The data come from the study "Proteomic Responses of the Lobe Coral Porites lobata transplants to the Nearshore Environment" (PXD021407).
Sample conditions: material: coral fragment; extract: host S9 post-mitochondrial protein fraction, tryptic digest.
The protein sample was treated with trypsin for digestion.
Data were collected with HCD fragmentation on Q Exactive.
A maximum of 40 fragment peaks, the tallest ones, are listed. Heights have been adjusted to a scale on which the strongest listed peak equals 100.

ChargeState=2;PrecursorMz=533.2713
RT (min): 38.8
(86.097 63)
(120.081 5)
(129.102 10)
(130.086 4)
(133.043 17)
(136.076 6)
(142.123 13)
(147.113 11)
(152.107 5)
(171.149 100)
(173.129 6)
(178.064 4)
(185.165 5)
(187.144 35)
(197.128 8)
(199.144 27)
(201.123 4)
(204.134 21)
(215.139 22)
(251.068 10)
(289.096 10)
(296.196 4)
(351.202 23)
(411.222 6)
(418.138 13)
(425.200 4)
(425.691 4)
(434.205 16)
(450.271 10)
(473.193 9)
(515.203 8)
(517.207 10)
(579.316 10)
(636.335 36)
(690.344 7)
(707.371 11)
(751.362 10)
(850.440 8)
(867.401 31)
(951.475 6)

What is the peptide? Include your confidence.
VVC[+57.0215]QEVFGK (probable, 90%)

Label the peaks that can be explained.
a2 171.149 | y7 867.401 | b2 199.144 | y3 351.202 | y2 204.134 | immonium C(cam) 133.043 | y7^2 434.205 | internal C[+57.0215]QE 418.138 | y1 147.113 | y6 707.371 | y1-18 129.102 | internal VC[+57.0215]QE 517.207 | internal C[+57.0215]Q 289.096 | y5 579.316 | y4 450.271 | y6-17 690.344 | immonium F 120.081 | y7-17^2 425.691 | y1-17 130.086 | y7-18^2 425.200
Probable second peptide in the scan: LTVDPQTYK, 2+, precursor 532.79. Ions: b2 215.139 | y3 411.222 | y5 636.335 | y6 751.362 | y8 951.475